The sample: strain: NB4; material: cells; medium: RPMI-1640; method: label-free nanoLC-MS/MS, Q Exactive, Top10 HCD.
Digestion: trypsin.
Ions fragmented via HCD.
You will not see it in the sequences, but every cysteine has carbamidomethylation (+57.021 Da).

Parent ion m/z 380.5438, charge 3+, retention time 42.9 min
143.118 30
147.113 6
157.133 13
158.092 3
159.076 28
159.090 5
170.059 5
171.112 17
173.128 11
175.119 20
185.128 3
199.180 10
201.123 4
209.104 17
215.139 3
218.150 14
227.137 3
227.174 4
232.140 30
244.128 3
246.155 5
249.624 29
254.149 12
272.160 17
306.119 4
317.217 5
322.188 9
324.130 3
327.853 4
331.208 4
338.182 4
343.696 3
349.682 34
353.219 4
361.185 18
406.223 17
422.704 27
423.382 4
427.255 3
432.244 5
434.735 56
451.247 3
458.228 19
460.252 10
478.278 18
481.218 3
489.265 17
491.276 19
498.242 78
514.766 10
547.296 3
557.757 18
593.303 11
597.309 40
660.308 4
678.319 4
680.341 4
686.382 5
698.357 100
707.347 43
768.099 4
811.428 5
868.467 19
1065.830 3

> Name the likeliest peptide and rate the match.
SALGITVHQ[+0.9840]GR 99%

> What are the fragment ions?
- y1, 175.119
- y2, 232.140
- y3, 361.185
- y4, 498.242
- y4 2+, 249.624
- y5, 597.309
- y6, 698.357
- y6 2+, 349.682
- y7 2+, 406.223
- y8, 868.467
- y8 2+, 434.735
- y9 2+, 491.276
- y9 3+, 327.853
- b2, 159.076
- b3, 272.160
- y1-NH3, 158.092
- y4-NH3, 481.218
- y6-H2O, 680.341
- b3-H2O, 254.149
- LG-CO internal, 143.118
- AL-CO internal, 157.133
- LG internal, 171.112
- TV-CO internal, 173.128
- AL internal, 185.128
- TV internal, 201.123
- IT internal, 215.139
- HQ[+0.9840]G internal, 324.130
- TVH internal, 338.182